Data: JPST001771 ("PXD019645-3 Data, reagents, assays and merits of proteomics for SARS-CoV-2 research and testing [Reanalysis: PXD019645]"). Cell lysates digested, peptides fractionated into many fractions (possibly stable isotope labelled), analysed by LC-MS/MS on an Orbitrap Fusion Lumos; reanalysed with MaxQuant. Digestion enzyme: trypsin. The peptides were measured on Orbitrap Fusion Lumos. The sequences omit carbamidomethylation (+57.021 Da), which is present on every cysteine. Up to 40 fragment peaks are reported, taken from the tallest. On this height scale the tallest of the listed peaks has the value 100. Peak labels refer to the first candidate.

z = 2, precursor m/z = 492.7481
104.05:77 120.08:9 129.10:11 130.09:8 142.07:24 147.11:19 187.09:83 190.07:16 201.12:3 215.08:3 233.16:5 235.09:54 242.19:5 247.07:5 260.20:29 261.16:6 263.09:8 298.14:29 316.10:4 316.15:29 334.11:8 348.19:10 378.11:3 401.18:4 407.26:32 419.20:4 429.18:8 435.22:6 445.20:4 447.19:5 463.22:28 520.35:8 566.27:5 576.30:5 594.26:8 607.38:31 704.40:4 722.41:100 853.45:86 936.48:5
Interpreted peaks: y(1) = 147.11; y(2) = 260.20; y(3) = 407.26; y(4) = 520.35; y(5) = 607.38; y(6) = 722.41; y(7) = 853.45; b(2) = 263.09; b(3) = 378.11; y(1)-H2O = 129.10; y(1)-NH3 = 130.09; y(2)-H2O = 242.19; y(6)-H2O = 704.40; a(2) = 235.09; SL internal = 201.12; LF-CO internal = 233.16; MD internal = 247.07; LF internal = 261.16; DSL-H2O internal = 298.14; MDS-H2O internal = 316.10; DSL internal = 316.15; MDS internal = 334.11; SLF internal = 348.19; MDSL internal = 447.19; DSLF internal = 463.22; immonium M = 104.05; immonium F = 120.08
Top candidate: MMDSLFLK (confident)
Modified residues: none; Chemical formula: C44H73N9O12S2; Calculated monoisotopic mass: 983.4820 Da; Precursor mass error: -0.4 ppm; Bond coverage: 7 of 7; Neutral mass: 983.482 Da; Order not shown by the fragments: none